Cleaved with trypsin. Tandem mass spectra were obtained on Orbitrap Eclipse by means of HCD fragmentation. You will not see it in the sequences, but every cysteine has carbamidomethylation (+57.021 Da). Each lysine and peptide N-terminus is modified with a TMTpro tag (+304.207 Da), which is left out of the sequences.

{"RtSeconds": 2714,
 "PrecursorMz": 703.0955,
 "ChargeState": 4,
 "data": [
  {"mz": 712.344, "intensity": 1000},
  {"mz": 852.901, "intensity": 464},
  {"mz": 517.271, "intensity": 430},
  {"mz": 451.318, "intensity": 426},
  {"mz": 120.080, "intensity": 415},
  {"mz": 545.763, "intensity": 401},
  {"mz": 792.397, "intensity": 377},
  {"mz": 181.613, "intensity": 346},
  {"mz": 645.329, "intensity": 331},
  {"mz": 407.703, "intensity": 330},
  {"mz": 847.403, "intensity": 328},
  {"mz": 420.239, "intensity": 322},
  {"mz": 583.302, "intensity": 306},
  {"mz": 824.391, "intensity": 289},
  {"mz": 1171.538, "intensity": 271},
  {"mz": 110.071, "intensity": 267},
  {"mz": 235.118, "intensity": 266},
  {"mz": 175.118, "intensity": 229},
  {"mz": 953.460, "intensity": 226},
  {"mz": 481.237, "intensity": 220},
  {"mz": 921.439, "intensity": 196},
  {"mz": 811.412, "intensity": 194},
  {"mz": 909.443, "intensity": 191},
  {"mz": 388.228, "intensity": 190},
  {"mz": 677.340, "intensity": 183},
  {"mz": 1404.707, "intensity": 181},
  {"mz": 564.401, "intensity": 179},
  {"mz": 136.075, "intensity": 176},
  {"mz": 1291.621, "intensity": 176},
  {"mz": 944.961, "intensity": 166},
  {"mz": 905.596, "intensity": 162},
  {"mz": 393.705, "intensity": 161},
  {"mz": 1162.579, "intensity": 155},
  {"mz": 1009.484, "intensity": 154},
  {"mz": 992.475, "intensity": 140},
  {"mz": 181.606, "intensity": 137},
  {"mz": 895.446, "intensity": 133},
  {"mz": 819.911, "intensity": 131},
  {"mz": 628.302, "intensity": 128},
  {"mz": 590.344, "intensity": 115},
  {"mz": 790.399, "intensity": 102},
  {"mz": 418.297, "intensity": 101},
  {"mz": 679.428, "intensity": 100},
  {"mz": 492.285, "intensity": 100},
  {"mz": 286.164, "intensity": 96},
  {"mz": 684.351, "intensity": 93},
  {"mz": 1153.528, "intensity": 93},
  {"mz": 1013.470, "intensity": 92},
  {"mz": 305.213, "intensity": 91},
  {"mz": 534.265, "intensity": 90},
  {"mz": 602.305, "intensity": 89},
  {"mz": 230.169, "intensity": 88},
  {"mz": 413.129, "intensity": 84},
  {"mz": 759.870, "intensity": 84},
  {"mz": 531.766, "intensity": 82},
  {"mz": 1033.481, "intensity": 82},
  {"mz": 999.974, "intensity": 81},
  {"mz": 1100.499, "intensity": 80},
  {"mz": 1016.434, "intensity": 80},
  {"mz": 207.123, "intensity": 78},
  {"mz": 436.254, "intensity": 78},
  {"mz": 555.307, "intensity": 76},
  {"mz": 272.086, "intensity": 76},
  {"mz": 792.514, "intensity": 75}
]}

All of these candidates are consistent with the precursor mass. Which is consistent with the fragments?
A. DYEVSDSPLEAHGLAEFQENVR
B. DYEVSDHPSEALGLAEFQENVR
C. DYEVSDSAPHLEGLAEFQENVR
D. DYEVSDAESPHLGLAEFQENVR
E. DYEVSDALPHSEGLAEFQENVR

C
Per candidate, the matched b and y ions number 20 for A, 19 for B, 25 for C, 19 for D and 21 for E.

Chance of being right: 0.99
Annotated peaks: 175.118: y1; 388.228: y3; 517.271: y4; 645.329: y5; 792.397: y6; 921.439: y7; 992.475: y8; 1162.579: y10; 1291.621: y11; 1404.707: y12; 819.911: y14(2+); 999.974: y18(2+); 420.239: b1; 583.302: b2; 712.344: b3; 811.412: b4; 1013.470: b6; 1100.499: b7; 1171.538: b8; 759.870: b11(2+); 824.391: b12(2+); 852.901: b13(2+); 909.443: b14(2+); 944.961: b15(2+); 1009.484: b16(2+); 628.302: y5-NH3; 1153.528: b8-H2O; 555.307: a2; 684.351: a3; 207.123: internal PH-CO; 235.118: internal PH; 534.265: internal PHLEG; 110.071: imm. H; 120.080: imm. F; 136.075: imm. Y; 305.213: cleaved tag